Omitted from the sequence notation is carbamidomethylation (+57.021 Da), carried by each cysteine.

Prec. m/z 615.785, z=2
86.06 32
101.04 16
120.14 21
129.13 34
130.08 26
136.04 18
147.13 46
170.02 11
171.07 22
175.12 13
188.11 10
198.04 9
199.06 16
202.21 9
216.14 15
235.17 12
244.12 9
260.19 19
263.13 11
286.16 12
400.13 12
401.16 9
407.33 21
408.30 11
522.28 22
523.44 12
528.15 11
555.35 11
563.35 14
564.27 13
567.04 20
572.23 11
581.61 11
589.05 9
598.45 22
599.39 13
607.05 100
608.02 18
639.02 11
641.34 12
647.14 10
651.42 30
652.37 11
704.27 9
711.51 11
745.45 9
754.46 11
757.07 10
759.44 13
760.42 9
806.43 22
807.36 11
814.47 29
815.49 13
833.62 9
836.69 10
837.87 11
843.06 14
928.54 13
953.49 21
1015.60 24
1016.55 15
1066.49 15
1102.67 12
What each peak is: immonium L/I = 86.06, a(1) = 101.04, immonium F = 120.14, y(1)-18 = 129.13, immonium Y = 136.04, y(1) = 147.13, a(2) = 188.11, b(2)-18 = 198.04, b(2)-17 = 199.06, b(2) = 216.14, y(2) = 260.19, b(3)-17 = 286.16, b(4)-17 = 400.13, y(3) = 407.33, y(4) = 522.28, b(5)-17 = 563.35, prec-18^2 = 607.05, y(5) = 651.42, y(5) iso1 = 652.37, b(7)-18 = 806.43, y(6) = 814.47, y(6) iso1 = 815.49, y(7) = 928.54, b(8)-18 = 953.49, y(8) = 1015.60, y(8) iso1 = 1016.55, b(9)-18 = 1066.49, y(9) = 1102.67
Peptide candidates: {"QSSNYEDFLK": "99%"}
PTMs: none
Monoisotopic mass: 1229.5564 Da
Explained intensity: 59%
Backbone bonds with an ion: 9 of 9
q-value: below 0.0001
Organism: Toxoplasma gondii
Order not shown by the fragments: none

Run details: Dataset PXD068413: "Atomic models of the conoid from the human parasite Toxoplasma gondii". The sample was prepared from Toxoplasma gondii. Isolated conoid preparation run on 12% Bis-Tris SDS-PAGE, lanes cut into three sections and pooled, in-gel trypsin digestion; 2 h gradient on C18 CSH nanocolumn, Orbitrap Eclipse OT-IT-HCD. Protein cleavage by trypsin. The mass spectrometer used for acquisition was Orbitrap Eclipse. The fragment scans are low resolution (about ±0.5 m/z).